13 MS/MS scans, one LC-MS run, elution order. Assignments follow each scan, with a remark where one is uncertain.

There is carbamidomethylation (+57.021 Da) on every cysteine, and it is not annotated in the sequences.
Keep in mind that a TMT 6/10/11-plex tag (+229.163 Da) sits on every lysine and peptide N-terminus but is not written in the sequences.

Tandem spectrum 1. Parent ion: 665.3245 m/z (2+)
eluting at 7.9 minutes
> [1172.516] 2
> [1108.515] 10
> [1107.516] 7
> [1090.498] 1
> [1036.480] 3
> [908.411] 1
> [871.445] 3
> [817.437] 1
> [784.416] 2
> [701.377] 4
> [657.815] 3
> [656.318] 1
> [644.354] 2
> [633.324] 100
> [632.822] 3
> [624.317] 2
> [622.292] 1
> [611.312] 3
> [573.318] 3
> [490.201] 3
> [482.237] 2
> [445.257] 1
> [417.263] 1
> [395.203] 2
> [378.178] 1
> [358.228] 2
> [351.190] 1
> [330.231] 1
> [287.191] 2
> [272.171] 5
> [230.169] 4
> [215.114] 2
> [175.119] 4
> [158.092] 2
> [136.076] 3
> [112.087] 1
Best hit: GASQAGM(ox)SYGR, 0.99
Molecular formula: C51[13C]4H89N16[15N]O19S
Precursor mass error: -0.1 ppm
Share of listed intensity explained: 76%
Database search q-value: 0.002
Species: Gallus gallus
Neutral mass: 1328.634 Da
Explained peaks:
112.087	imm. R-17
136.076	imm. Y
158.092	y1-17
175.119	y1
215.114	y2-17
230.169	whole tag
287.191	b1
330.231	a2
358.228	b2
378.178	y3-17
395.203	y3
417.263	a3
445.257	b3
482.237	y4
573.318	b4
622.292	y6-64
633.324	p-64(2+)
644.354	b5
656.318	p-18(2+)
701.377	b6
784.416	b7-64
871.445	b8-64

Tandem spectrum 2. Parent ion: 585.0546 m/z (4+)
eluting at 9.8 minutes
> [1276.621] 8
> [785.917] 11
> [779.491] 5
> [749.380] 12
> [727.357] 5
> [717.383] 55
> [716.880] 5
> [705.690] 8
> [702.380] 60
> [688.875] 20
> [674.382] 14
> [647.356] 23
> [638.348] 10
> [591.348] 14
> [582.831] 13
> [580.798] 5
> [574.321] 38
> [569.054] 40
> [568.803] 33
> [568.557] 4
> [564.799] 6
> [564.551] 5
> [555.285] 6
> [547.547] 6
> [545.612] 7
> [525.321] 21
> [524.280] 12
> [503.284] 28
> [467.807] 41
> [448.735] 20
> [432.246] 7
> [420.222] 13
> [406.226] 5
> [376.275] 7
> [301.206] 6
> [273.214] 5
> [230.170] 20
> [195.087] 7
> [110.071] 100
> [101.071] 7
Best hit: AMAAQHGM(ox)EDDGSGKK with an M+1 precursor, 0.99
Molecular formula: C88[13C]12H165N24[15N]3O32S2
Share of listed intensity explained: 83%
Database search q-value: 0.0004
Species: Gallus gallus
Neutral mass: 2336.189 Da (M+1 peak)
Explained peaks:
101.071	imm. Q
110.071	imm. H
195.087	int HG
230.170	whole tag
273.214	a1
301.206	b1
376.275	y1
420.222	b6(2+)
432.246	b2
448.735	b7(2+)
467.807	y5(2+)
503.284	b3
525.321	y6(2+)
545.612	y11(3+)
568.803	p-64(4+)
569.054	p-64(4+) M+1
574.321	b4
582.831	y7(2+)
638.348	y8-18(2+)
647.356	y8(2+)
674.382	a5
702.380	b5
717.383	y10-64(2+)
749.380	y10(2+)

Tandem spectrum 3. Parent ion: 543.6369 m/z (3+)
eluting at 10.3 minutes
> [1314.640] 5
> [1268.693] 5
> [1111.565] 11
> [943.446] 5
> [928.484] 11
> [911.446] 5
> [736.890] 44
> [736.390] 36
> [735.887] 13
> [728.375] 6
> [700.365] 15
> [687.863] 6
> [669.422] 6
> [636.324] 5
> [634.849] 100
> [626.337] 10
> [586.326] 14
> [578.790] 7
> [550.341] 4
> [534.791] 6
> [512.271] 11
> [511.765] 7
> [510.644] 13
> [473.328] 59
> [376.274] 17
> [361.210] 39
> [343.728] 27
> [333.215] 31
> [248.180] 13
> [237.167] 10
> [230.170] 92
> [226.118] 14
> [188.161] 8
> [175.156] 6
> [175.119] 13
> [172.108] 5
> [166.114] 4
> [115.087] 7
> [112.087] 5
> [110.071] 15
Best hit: MPQNN(deam)QGRPK, 0.55; MPQNNQ(deam)GRPK, 0.45
The peaks do not settle the modification site.
Species: Gallus gallus
Neutral mass: 1627.889 Da
Explained peaks, assuming the first:
112.087	imm. R-17
226.118	int PQ
230.170	whole tag
237.167	y2(2+)
333.215	a1
343.728	y4(2+)
361.210	b1
376.274	y1
473.328	y2
578.790	b8(2+)
586.326	b3
626.337	y9-17(2+)
634.849	y9(2+)
669.422	y4-17
700.365	b4
943.446	b6
1268.693	y9

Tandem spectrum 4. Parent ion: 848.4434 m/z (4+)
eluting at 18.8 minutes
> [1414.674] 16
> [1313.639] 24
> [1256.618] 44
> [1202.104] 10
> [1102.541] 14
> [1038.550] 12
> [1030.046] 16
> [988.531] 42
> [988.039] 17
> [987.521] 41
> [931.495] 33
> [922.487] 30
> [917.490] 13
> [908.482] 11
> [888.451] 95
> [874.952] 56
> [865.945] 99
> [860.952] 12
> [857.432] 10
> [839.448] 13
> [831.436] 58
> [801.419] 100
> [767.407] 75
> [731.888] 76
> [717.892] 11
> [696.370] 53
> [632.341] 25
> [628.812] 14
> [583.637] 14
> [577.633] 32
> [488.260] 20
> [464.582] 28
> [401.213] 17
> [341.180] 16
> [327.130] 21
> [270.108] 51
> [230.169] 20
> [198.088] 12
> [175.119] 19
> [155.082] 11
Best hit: RQQHEQLNQAAQSILTGPGDVSPSTNQVR with an M+2 precursor, 0.99
Molecular formula: C138[13C]4H235N46[15N]O49
Share of listed intensity explained: 90%
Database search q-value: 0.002
Species: Gallus gallus
Neutral mass: 3389.744 Da (M+2 peak)
Explained peaks:
155.082	int GP
175.119	y1
230.169	whole tag
270.108	int PGD
327.130	int GPGD
401.213	y7(2+)
464.582	b9(3+)
488.260	b10(3+)
583.637	b13(3+)
628.812	y12(2+)
632.341	b8(2+)
696.370	b9(2+)
731.888	b10(2+)
767.407	b11(2+)
801.419	y7
831.436	b12(2+)
865.945	b13-18(2+)
874.952	b13(2+)
888.451	y8
908.482	b5
922.487	b14-18(2+)
931.495	b14(2+)
987.521	y9
988.039	b15(2+)
988.531	y9 M+1
1030.046	b16-17(2+)
1038.550	b16(2+)
1102.541	y10
1256.618	y12
1313.639	y13
1414.674	y14

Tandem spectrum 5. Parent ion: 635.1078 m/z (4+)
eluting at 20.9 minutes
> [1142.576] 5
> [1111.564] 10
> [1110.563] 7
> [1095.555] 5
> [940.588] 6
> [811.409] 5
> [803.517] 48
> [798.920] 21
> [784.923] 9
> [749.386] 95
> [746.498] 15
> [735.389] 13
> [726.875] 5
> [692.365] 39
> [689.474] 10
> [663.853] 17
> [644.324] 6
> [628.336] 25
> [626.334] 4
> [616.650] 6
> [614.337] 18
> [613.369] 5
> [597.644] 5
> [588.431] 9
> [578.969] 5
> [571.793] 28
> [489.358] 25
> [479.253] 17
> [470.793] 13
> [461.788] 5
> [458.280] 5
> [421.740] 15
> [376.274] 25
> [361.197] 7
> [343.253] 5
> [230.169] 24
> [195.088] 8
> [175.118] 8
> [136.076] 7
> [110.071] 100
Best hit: IMRPDDANIAGNVHGGTVLK with an M+1 precursor, 0.99
Molecular formula: C104[13C]8H188N30[15N]2O32S
Share of listed intensity explained: 82%
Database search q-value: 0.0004
Species: Gallus gallus
Neutral mass: 2536.402 Da (M+1 peak)
Explained peaks:
110.071	imm. H
195.088	int HG
230.169	whole tag
343.253	b1
376.274	y1
421.740	b5(2+)
461.788	y7-18(2+)
470.793	y7(2+)
479.253	b6(2+)
489.358	y2
571.793	b8(2+)
588.431	y3
597.644	b15(3+)
613.369	b3-17
616.650	b16(3+)
628.336	b9(2+)
663.853	b10(2+)
689.474	y4
692.365	b11(2+)
746.498	y5
749.386	b12(2+)
798.920	b13(2+)
803.517	y6
1142.576	b8

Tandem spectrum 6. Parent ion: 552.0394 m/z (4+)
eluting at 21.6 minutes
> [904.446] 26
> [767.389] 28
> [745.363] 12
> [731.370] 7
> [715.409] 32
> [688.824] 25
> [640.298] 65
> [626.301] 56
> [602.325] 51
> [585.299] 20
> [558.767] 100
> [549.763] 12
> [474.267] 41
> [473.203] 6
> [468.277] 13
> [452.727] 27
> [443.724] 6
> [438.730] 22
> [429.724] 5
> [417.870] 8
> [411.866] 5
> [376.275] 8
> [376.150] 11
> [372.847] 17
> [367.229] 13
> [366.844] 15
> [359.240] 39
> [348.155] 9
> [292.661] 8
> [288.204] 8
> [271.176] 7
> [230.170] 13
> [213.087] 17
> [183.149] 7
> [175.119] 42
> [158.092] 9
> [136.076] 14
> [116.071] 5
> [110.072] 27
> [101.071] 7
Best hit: HTPSDHPDYPLLQDALR with an M+1 precursor, 0.99
Molecular formula: C95[13C]4H151N26[15N]O30
Share of listed intensity explained: 82%
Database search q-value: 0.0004
Species: Gallus gallus
Neutral mass: 2204.128 Da (M+1 peak)
Explained peaks:
101.071	imm. Q
110.072	imm. H
136.076	imm. Y
158.092	y1-17
175.119	y1
213.087	int PD
230.170	whole tag
271.176	y2-17
288.204	y2
292.661	y5-18(2+)
359.240	y3
367.229	b1
372.847	b8(3+)
376.150	int PDY
443.724	b6-18(2+)
452.727	b6(2+)
468.277	b2
473.203	int PDYP
474.267	y4
549.763	b8-18(2+)
558.767	b8(2+)
585.299	y5-17
602.325	y5
640.298	b9(2+)
688.824	b10(2+)
715.409	y6
745.363	b11(2+)
767.389	b5
904.446	b6

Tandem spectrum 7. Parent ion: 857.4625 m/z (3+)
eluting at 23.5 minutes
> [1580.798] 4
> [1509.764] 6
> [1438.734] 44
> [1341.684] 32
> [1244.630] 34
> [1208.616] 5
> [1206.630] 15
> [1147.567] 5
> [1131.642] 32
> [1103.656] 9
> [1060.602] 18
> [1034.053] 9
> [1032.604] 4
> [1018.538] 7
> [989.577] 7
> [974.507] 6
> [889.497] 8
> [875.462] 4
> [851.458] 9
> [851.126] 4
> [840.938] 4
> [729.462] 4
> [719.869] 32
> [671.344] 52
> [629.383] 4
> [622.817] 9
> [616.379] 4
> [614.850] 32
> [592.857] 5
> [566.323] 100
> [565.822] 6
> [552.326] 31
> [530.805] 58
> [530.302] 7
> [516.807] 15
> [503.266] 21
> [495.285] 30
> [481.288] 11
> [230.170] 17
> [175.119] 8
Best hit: SADKEAAPPPEECLQLLSR with an M+1 precursor, 0.99
Molecular formula: C105[13C]8H187N27[15N]2O36S
Share of listed intensity explained: 84%
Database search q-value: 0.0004
Species: Gallus gallus
Neutral mass: 2569.366 Da (M+1 peak)
Explained peaks:
175.119	y1
230.170	whole tag
495.285	b5(2+)
503.266	b3
530.805	b6(2+)
566.323	b7(2+)
614.850	b8(2+)
616.379	y5
622.817	y10(2+)
629.383	int KEAA
671.344	y11(2+)
719.869	y12(2+)
729.462	y6
840.938	b12(2+)
851.126	p-18(3+)
851.458	p-17(3+)
889.497	y7
989.577	b5
1018.538	y8
1032.604	a6
1034.053	y16(2+)
1060.602	b6
1131.642	b7
1147.567	y9
1244.630	y10
1341.684	y11
1438.734	y12
1509.764	y13
1580.798	y14

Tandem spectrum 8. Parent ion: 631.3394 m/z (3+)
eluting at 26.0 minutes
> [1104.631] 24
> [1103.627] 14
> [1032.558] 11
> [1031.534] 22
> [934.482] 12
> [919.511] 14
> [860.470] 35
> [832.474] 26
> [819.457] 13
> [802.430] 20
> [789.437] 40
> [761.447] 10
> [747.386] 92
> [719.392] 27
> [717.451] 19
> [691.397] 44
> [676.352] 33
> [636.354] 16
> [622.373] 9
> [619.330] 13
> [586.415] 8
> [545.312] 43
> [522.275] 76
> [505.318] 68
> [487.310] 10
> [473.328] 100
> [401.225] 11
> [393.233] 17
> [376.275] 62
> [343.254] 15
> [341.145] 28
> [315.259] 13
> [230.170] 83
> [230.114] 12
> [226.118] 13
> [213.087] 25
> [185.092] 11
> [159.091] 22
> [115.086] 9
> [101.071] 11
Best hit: YEPQLPDQWEK with an M+1 precursor, 0.99
Molecular formula: C82[13C]8H133N17[15N]2O25
Share of listed intensity explained: 66%
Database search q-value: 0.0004
Species: Gallus gallus
Neutral mass: 1890.996 Da (M+1 peak)
Explained peaks:
101.071	imm. Q
159.091	imm. W
185.092	int PD-28
213.087	int PD
226.118	int PQ
230.170	whole tag
341.145	int PDQ
376.275	y1
393.233	b1
401.225	y4-18(2+)
487.310	y2-18
505.318	y2
522.275	b2
619.330	b3
691.397	y3
719.392	a4
747.386	b4
802.430	y4-17
819.457	y4
832.474	a5
860.470	b5
934.482	y5
1031.534	y6

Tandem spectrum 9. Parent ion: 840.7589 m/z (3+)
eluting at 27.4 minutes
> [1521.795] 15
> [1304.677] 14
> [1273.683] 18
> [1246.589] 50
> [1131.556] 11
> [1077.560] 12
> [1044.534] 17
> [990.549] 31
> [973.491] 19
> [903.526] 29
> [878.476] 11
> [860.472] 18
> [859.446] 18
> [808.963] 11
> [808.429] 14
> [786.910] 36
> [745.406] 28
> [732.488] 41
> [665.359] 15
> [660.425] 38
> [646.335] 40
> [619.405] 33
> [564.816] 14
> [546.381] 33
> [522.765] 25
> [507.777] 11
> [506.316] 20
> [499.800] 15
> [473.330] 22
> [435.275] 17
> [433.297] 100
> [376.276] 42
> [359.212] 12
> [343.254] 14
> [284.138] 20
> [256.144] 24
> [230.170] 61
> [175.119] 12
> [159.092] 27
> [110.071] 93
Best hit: SSNQVNNASDPWSGWNIGK with an M+1 precursor, 0.99
Molecular formula: C104[13C]8H169N29[15N]2O35
Share of listed intensity explained: 56%
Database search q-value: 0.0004
Species: Gallus gallus
Neutral mass: 2519.255 Da (M+1 peak)
Explained peaks:
159.092	imm. W
230.170	whole tag
256.144	int PW-28
284.138	int PW
376.276	y1
433.297	y2
546.381	y3
646.335	b4
660.425	y4
745.406	b5
859.446	b6
903.526	y6
973.491	b7
990.549	y7
1044.534	b8
1131.556	b9
1246.589	b10
1273.683	y9

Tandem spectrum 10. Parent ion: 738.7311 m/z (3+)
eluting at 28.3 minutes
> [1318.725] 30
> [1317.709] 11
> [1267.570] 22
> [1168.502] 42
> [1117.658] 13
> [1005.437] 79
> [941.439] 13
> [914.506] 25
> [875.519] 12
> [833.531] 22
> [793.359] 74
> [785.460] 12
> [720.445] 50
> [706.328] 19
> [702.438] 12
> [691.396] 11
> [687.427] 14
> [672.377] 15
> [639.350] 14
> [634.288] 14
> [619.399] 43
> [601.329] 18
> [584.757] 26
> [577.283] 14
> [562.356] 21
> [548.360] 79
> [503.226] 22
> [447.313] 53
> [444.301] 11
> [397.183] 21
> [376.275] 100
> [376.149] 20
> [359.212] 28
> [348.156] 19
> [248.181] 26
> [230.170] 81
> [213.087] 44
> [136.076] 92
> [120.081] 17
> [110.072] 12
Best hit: EAM(ox)ESPDYVLLTATAK with an M+1 precursor, 0.99
Molecular formula: C92[13C]8H163N19[15N]2O32S
Share of listed intensity explained: 71%
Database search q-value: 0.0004
Neutral mass: 2213.171 Da (M+1 peak)
Explained peaks:
136.076	imm. Y
213.087	int PD
230.170	whole tag
359.212	b1
376.149	int PDY
376.275	y1
447.313	y2
548.360	y3
577.283	b3
619.399	y4
702.438	y5-18
706.328	b4
720.445	y5
793.359	b5
833.531	y6
941.439	b7-64
1005.437	b7
1168.502	b8
1267.570	b9

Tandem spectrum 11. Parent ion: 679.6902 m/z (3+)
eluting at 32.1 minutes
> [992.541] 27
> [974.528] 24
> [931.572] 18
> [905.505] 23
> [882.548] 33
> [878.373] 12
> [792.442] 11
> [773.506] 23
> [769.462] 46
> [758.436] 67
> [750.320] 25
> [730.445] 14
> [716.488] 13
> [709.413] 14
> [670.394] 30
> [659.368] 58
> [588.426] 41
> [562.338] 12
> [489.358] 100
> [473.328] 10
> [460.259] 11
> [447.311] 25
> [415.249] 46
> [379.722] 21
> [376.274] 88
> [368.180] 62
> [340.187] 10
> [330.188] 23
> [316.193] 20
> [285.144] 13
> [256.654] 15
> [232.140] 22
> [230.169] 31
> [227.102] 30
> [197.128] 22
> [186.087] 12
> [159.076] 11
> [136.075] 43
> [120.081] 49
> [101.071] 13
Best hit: TEPLVLYLQGMSQDGR with an M+1 precursor, 0.55; TEPLVLYLQ(deam)GMSQDGR, 0.20; none of these, 0.25
Deamidation and a 13C precursor both add about 1 Da.
Neutral mass: 2036.049 Da (M+1 peak)
Explained peaks, assuming the first:
101.071	imm. Q
136.075	imm. Y
230.169	whole tag
232.140	y2
460.259	b2
670.394	b4
750.320	y7
769.462	b5
878.373	y8
882.548	b6

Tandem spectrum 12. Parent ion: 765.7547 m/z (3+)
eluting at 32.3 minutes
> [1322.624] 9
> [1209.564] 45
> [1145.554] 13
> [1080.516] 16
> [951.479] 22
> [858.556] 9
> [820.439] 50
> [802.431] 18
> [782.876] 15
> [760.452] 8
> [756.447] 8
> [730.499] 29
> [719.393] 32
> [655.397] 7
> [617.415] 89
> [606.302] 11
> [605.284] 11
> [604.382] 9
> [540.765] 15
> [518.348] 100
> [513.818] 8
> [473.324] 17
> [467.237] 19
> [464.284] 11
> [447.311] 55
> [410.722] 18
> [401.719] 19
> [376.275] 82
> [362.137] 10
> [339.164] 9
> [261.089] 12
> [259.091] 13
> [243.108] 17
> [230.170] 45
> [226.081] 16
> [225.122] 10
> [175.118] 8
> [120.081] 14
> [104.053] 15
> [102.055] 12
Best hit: TM(ox)AGLTMEELNQLVAAK with an M+1 precursor, 0.99
Molecular formula: C93[13C]8H174N22[15N]2O31S2
Share of listed intensity explained: 73%
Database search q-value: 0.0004
Species: Gallus gallus
Neutral mass: 2294.242 Da (M+1 peak)
Explained peaks:
102.055	imm. E
104.053	imm. M
230.170	whole tag
243.108	int NQ
259.091	int EE
261.089	int ME
362.137	int TME
376.275	y1
447.311	y2
518.348	y3
617.415	y4
655.397	b5-64
719.393	b5
730.499	y5
802.431	b6-18
820.439	b6
858.556	y6
951.479	b7
1080.516	b8
1209.564	b9

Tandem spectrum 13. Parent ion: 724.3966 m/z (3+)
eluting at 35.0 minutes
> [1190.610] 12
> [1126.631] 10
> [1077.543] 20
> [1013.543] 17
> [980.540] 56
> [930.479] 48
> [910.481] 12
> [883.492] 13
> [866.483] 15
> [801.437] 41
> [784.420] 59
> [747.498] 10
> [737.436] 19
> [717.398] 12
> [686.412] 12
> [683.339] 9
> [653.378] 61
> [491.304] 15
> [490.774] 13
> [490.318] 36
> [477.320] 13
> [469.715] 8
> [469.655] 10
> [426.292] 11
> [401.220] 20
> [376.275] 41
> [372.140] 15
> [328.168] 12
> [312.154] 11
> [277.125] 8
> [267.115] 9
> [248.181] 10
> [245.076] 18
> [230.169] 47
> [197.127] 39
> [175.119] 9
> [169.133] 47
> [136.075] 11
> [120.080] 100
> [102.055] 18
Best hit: M(ox)LPVDEFLPVMYNK with an M+1 precursor, 0.95
Molecular formula: C95[13C]8H162N18[15N]2O26S2
Share of listed intensity explained: 82%
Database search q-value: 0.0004
Species: Gallus gallus
Neutral mass: 2170.168 Da (M+1 peak)
Explained peaks:
102.055	imm. E
120.080	imm. F
136.075	imm. Y
169.133	int PV-28
197.127	int PV
230.169	whole tag
245.076	int DE
312.154	int PVD
328.168	int PVM
376.275	y1
426.292	b2-64
490.318	y2
490.774	y6(2+)
653.378	y3
686.412	b4
737.436	b5-64
784.420	y4
801.437	b5
866.483	b6-64
883.492	y5
930.479	b6
980.540	y6
1013.543	b7-64
1077.543	b7
1126.631	b8-64

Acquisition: The origin of the sample is Gallus gallus. For digestion, trypsin was used. For these measurements the instrument was Q Exactive Plus and fragmentation was done by HCD.